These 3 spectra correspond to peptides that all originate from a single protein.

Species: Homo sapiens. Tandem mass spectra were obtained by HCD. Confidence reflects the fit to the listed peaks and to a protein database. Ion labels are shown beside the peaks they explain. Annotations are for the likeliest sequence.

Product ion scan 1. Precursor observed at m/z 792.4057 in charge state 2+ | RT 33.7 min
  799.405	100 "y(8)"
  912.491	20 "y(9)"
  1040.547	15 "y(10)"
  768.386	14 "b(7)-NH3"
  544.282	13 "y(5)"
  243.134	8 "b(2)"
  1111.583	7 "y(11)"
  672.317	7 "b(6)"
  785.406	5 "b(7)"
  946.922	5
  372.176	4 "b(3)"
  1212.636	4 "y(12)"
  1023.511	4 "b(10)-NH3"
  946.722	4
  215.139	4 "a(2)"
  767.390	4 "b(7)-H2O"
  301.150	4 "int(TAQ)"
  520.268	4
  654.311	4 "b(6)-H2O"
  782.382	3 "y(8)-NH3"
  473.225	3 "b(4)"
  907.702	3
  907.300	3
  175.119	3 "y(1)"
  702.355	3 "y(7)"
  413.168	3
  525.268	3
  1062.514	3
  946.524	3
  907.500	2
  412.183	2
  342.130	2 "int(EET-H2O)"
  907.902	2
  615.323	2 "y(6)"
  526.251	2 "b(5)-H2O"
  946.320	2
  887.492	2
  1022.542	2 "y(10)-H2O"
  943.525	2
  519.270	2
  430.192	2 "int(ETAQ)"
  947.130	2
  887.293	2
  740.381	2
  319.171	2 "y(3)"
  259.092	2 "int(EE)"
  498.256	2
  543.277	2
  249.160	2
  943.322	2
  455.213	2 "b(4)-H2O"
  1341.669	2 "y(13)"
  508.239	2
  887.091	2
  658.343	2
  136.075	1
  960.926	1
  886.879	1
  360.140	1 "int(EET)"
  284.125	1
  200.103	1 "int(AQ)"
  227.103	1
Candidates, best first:
* LEETAQLPSAPQGSR [almost certain]

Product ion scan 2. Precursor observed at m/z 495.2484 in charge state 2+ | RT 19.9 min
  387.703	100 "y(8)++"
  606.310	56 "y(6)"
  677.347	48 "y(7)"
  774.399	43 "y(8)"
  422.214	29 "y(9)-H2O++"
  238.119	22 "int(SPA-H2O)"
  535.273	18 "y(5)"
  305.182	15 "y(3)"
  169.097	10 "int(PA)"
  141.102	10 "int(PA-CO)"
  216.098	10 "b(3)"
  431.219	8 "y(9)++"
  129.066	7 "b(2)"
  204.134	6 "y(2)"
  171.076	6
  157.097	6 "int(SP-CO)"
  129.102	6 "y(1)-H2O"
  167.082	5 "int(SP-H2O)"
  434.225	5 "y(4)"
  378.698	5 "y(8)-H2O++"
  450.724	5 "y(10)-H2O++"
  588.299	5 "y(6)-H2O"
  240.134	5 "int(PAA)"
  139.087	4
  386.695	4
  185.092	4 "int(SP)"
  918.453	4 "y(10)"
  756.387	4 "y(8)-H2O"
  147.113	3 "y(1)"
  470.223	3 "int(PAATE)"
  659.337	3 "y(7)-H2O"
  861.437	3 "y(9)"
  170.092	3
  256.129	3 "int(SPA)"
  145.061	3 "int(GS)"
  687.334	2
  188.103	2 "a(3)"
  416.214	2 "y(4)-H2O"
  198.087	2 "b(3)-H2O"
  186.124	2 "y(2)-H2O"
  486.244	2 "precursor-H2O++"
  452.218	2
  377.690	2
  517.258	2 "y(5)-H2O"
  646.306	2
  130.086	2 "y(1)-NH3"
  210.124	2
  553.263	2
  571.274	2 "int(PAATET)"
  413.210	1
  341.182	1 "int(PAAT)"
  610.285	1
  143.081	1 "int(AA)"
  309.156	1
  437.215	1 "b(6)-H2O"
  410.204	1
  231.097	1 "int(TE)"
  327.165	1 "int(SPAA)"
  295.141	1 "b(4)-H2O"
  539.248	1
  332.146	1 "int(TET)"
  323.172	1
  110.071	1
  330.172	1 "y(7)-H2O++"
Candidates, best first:
* AGSPAATETGK [almost certain]

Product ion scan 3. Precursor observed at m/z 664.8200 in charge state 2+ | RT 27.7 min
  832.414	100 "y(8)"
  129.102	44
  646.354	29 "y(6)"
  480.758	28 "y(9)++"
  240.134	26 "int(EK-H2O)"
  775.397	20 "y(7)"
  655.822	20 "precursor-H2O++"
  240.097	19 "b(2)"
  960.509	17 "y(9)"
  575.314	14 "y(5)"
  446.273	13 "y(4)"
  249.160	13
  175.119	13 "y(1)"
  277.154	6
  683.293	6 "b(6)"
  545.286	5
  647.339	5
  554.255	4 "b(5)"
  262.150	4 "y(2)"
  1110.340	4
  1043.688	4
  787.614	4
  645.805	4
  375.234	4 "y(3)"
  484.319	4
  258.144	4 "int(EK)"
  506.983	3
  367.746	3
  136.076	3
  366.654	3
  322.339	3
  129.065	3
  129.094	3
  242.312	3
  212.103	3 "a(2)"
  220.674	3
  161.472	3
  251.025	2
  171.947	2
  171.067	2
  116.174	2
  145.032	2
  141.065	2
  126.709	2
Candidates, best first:
* (pyro)-QQEKGEAEALSR [highly likely]

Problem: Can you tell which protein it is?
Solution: Partner of Y14 and mago (PYM1, Q9BRP8).

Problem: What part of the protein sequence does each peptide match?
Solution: AGSPAATETGK (4-14), QQEKGEAEALSR (100-111), LEETAQLPSAPQGSR (118-132).

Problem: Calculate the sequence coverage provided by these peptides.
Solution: In residues: 38 of 204, or 19%.